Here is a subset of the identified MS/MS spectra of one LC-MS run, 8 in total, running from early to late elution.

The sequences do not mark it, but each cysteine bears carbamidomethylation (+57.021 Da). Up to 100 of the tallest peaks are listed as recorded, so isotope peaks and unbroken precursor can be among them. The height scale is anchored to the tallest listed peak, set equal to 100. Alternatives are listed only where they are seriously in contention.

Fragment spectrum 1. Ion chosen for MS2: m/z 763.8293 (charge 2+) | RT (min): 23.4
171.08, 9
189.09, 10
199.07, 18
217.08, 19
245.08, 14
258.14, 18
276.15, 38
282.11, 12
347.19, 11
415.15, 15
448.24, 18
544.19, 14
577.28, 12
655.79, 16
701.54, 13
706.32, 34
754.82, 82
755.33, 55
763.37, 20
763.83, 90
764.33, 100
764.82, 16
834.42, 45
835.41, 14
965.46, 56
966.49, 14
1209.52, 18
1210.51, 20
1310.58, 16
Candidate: ESTDEMKEETAEK (confident)
Molecular formula: C60H99N15O29S | Matched intensity: 86%
Fragment annotation: 764.33 -> p++ 13C; 763.83 -> p++; 754.82 -> p-H2O++; 965.46 -> y8; 755.33 -> p-H2O++ 13C; 834.42 -> y7; 276.15 -> y2; 706.32 -> y6; 217.08 -> b2; 1209.52 -> y10; 258.14 -> y2-H2O; 448.24 -> y4; 199.07 -> b2-H2O; 655.79 -> y11++; 1310.58 -> y11; 415.15 -> b4-H2O; 544.19 -> b5-H2O; 245.08 -> int DE; 577.28 -> y5; 347.19 -> y3; 189.09 -> a2

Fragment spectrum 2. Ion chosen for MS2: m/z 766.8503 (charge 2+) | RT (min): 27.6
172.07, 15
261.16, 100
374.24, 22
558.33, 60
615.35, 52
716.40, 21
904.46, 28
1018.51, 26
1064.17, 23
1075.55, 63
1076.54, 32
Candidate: GGGNGDGGGTSTGPSLGGK (confident)
Molecular formula: C59H97N21O27 | Matched intensity: 87%
Fragment annotation: 261.16 -> y3; 1075.55 -> y13; 558.33 -> y6; 615.35 -> y7; 904.46 -> y10; 1018.51 -> y12; 374.24 -> y4; 716.40 -> y8; 172.07 -> b3

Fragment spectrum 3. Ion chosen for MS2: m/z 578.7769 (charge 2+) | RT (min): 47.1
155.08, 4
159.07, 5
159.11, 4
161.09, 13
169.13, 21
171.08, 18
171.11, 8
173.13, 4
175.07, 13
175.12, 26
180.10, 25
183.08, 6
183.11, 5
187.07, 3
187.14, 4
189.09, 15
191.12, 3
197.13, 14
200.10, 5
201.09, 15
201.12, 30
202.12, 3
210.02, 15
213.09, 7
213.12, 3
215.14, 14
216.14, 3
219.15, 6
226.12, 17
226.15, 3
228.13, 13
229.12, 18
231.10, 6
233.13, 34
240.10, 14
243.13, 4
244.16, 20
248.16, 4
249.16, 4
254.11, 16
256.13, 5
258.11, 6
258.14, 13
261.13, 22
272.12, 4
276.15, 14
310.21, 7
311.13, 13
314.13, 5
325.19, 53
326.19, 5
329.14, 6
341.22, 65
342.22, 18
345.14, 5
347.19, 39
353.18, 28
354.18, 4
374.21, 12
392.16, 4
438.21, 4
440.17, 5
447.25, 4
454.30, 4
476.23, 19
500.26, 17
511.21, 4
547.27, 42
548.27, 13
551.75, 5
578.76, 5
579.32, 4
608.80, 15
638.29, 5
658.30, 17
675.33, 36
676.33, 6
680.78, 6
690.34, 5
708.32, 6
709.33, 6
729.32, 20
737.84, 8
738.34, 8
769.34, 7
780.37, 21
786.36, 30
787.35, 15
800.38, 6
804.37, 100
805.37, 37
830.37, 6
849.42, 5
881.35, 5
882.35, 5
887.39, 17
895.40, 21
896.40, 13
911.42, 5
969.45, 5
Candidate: [-17.0265]-QAAVEQAEAEK (confident)
Molecular formula: C48H77N13O20 | Matched intensity: 40%
Fragment annotation: 804.37 -> y7; 325.19 -> a4; 547.27 -> y5; 347.19 -> y3; 805.37 -> y7 13C; 675.33 -> y6; 786.36 -> y7-H2O; 353.18 -> b4; 476.23 -> y4; 226.12 -> a3; 658.30 -> y6-NH3; 254.11 -> b3; 787.35 -> y7-H2O 13C; 276.15 -> y2; 258.14 -> y2-H2O; 548.27 -> y5 13C; 311.13 -> int EQA-H2O; 183.08 -> b2; 676.33 -> y6 13C; 329.14 -> int EQA; 326.19 -> a4 13C; 155.08 -> a2; 354.18 -> b4 13C; 272.12 -> int AEA

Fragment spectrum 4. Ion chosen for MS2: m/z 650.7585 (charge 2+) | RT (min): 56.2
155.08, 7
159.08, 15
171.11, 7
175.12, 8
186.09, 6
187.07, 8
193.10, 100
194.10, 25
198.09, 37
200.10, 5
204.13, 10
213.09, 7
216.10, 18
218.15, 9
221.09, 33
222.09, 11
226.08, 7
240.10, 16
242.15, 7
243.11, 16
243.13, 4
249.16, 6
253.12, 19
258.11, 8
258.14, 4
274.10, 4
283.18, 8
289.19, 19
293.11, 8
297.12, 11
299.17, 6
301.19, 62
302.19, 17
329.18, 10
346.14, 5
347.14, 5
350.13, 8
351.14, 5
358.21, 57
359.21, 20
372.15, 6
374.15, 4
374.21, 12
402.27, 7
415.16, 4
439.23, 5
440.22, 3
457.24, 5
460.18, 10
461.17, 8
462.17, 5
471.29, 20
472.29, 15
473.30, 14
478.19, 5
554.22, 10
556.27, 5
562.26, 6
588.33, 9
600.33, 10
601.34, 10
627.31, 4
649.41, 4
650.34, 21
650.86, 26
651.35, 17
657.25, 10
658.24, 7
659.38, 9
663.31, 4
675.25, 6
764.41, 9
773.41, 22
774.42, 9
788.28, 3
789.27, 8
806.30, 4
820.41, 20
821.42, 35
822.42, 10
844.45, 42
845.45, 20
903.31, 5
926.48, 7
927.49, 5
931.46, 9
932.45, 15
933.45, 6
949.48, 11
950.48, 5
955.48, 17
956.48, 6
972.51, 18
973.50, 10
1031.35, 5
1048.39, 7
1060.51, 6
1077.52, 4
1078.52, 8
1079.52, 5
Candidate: ASGEDNTMNQFS (confident)
Molecular formula: C51H77N15O23S | Matched intensity: 11%
Fragment annotation: 198.09 -> b3-H2O; 253.12 -> y2; 216.10 -> b3; 159.08 -> b2; 657.25 -> b7-H2O; 789.27 -> b8-NH3; 1048.39 -> b10; 658.24 -> b7-NH3; 675.25 -> b7; 903.31 -> b9-NH3; 478.19 -> y4-NH3; 806.30 -> b8; 788.28 -> b8-H2O

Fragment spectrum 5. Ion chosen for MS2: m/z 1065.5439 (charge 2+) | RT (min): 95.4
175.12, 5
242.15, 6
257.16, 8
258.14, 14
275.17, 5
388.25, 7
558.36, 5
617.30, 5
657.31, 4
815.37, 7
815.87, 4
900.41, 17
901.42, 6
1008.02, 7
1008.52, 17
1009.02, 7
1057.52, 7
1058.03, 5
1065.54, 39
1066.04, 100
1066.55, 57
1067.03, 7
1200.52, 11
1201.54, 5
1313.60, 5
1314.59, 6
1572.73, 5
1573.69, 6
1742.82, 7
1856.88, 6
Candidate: DTRPFPADQGDLSTAGLLQK (probable)
Molecular formula: C92H148N26O32 | Matched intensity: 43%
Fragment annotation: 1065.54 -> p++; 900.41 -> b8; 258.14 -> y2-NH3; 1200.52 -> b11; 257.16 -> y2-H2O; 815.37 -> b16++; 1008.02 -> y19++; 388.25 -> y3; 1742.82 -> b17; 242.15 -> int LQ; 901.42 -> b8 13C; 1572.73 -> b15; 617.30 -> b5; 558.36 -> y5; 1201.54 -> b11 13C; 1313.60 -> b12; 275.17 -> y2; 657.31 -> b12++; 815.87 -> b16++ 13C

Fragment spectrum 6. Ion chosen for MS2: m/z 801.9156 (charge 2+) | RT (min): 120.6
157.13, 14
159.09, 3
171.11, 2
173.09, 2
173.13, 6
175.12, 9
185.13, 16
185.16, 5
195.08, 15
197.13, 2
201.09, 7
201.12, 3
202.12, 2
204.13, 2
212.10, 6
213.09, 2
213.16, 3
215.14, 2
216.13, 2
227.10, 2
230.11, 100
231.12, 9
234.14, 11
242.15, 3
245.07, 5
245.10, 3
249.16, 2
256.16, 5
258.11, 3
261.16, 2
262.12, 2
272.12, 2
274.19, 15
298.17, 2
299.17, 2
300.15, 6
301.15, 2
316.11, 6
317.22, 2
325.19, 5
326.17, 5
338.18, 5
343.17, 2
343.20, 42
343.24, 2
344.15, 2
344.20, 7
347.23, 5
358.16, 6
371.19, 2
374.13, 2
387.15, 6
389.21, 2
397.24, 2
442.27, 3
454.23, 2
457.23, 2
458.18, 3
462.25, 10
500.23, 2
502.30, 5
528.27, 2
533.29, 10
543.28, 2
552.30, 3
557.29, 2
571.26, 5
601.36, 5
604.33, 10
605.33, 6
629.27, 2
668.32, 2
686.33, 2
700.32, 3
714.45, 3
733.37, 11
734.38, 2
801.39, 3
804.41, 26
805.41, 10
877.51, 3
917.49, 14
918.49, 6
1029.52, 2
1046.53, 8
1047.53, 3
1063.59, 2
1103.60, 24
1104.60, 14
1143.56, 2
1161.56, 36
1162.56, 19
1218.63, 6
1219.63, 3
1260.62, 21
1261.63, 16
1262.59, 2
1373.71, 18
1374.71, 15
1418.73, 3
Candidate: TQLVDEIAEAADISK (confident)
Molecular formula: C68H115N17O27 | Matched intensity: 74%
Fragment annotation: 230.11 -> b2; 343.20 -> b3; 1161.56 -> y11; 804.41 -> y8; 1260.62 -> y12; 1162.56 -> y11 13C; 1373.71 -> y13; 185.13 -> int IA; 1261.63 -> y12 13C; 1374.71 -> y13 13C; 157.13 -> int IA-CO; 917.49 -> y9; 733.37 -> y7; 234.14 -> y2; 604.33 -> y6; 805.41 -> y8 13C; 533.29 -> y5; 462.25 -> y4; 231.12 -> b2 13C; 1046.53 -> y10; 344.20 -> b3 13C; 201.09 -> int AE; 212.10 -> b2-H2O; 300.15 -> int ADI; 358.16 -> int DEI; 918.49 -> y9 13C; 605.33 -> y6 13C; 173.13 -> int IS-CO; 387.15 -> int EAAD; 245.07 -> int DE; 185.16 -> int LV-CO; 347.23 -> y3; 325.19 -> b3-H2O; 326.17 -> b3-NH3; 213.16 -> int LV; 1047.53 -> y10 13C; 201.12 -> int IS; 442.27 -> b4; 242.15 -> int QL; 258.11 -> int AAD; 457.23 -> int LVDE; 1143.56 -> y11-H2O; 734.38 -> y7 13C; 1029.52 -> y10-NH3; 213.09 -> b2-NH3; 202.12 -> a2; 557.29 -> b5; 686.33 -> b6; 344.15 -> int VDE; 173.09 -> int AE-CO; 668.32 -> b6-H2O; 216.13 -> y2-H2O; 272.12 -> int AEA; 371.19 -> int AADI

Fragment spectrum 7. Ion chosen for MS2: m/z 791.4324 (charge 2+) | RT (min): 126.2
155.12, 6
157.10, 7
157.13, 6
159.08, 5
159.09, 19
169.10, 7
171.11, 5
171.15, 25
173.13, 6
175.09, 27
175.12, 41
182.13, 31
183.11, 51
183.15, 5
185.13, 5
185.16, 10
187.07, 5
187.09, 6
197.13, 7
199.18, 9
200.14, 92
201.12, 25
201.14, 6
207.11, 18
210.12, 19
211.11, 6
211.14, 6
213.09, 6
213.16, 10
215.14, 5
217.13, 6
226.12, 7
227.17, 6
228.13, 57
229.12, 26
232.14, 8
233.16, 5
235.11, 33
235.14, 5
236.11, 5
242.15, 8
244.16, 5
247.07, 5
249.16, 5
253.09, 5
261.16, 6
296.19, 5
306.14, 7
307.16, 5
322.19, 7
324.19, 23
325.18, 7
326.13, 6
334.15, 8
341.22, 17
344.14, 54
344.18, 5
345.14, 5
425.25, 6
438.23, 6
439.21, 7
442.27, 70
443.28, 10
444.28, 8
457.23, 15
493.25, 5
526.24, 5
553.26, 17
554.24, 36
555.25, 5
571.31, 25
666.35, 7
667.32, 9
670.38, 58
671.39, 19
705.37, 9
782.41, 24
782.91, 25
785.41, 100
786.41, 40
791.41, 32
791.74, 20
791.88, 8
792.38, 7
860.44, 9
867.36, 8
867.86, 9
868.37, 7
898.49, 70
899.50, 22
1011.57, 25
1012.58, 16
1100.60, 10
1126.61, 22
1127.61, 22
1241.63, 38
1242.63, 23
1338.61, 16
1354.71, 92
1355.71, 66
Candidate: QVLDDLIDVEPLGR (probable)
Molecular formula: C69H116N18O24 | Matched intensity: 71%
Fragment annotation: 785.41 -> y7; 200.14 -> a2; 1354.71 -> y12; 442.27 -> y4; 898.49 -> y8; 1355.71 -> y12 13C; 670.38 -> y6; 228.13 -> b2; 344.14 -> int LDD; 175.12 -> y1; 786.41 -> y7 13C; 1241.63 -> y11; 554.24 -> b5-NH3; 229.12 -> int LD; 201.12 -> int LD-CO; 1011.57 -> y9; 571.31 -> y5; 782.91 -> p-NH3++; 782.41 -> p-H2O++; 324.19 -> b3-NH3; 1242.63 -> y11 13C; 1127.61 -> y10 13C; 899.50 -> y8 13C; 1126.61 -> y10; 671.39 -> y6 13C; 210.12 -> b2-H2O; 553.26 -> b5-H2O; 341.22 -> b3; 1012.58 -> y9 13C; 457.23 -> int LDDL; 185.16 -> int VL-CO; 443.28 -> y4 13C; 213.16 -> int VL; 667.32 -> b6-NH3; 199.18 -> int LI-CO; 232.14 -> y2; 439.21 -> b4-NH3; 666.35 -> b6-H2O; 201.14 -> a2 13C; 211.14 -> int PL; 211.11 -> b2-NH3; 227.17 -> int LI; 438.23 -> b4-H2O; 425.25 -> y4-NH3; 171.11 -> int LG; 555.25 -> b5-NH3 13C; 345.14 -> int LDD 13C; 183.15 -> int PL-CO

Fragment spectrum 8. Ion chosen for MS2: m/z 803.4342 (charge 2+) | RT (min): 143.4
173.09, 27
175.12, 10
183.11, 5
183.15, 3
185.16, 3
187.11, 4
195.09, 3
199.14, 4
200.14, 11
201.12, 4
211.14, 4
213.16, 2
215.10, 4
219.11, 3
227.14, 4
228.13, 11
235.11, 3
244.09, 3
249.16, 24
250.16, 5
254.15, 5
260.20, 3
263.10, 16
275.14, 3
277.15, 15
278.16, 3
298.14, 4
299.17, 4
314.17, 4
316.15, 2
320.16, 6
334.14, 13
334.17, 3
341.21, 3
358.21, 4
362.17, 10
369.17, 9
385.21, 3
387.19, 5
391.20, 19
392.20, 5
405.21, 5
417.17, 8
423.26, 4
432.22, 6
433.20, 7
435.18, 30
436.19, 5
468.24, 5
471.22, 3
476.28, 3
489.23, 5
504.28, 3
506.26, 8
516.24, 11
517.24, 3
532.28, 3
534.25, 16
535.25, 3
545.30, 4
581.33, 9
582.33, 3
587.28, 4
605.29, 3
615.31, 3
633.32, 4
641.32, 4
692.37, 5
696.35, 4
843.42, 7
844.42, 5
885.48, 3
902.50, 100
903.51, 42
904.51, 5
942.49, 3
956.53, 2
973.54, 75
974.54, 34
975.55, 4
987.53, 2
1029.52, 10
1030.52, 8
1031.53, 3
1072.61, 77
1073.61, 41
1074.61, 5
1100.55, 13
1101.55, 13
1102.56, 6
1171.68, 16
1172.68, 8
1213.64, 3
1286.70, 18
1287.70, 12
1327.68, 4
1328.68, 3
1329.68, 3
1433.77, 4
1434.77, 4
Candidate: TAFDVVAPLFLGAER (confident)
Molecular formula: C75H116N18O21 | Matched intensity: 69%
Fragment annotation: 902.50 -> y8; 1072.61 -> y10; 973.54 -> y9; 903.51 -> y8 13C; 1073.61 -> y10 13C; 974.54 -> y9 13C; 435.18 -> b4; 173.09 -> b2; 1286.70 -> y12; 534.25 -> b5; 1171.68 -> y11; 263.10 -> int FD; 334.14 -> int AFD; 1287.70 -> y12 13C; 516.24 -> b5-H2O; 175.12 -> y1; 362.17 -> int FDV; 417.17 -> b4-H2O; 1172.68 -> y11 13C; 506.26 -> a5; 433.20 -> int AFDV; 432.22 -> y4; 320.16 -> b3; 692.37 -> y6; 436.19 -> b4 13C; 904.51 -> y8 13C2; 1074.61 -> y10 13C2; 975.55 -> y9 13C2; 545.30 -> y5; 314.17 -> int DVV; 211.14 -> int PL; 633.32 -> b6; 358.21 -> int PLF; 1433.77 -> y13; 1434.77 -> y13 13C; 187.11 -> int DV-CO; 215.10 -> int DV; 199.14 -> int VV; 183.15 -> int PL-CO; 615.31 -> b6-H2O; 235.11 -> int FD-CO; 885.48 -> y8-NH3; 219.11 -> int AF; 535.25 -> b5 13C; 517.24 -> b5-H2O 13C; 385.21 -> int DVVA

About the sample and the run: Protease used: trypsin. Instrument used: Q Exactive.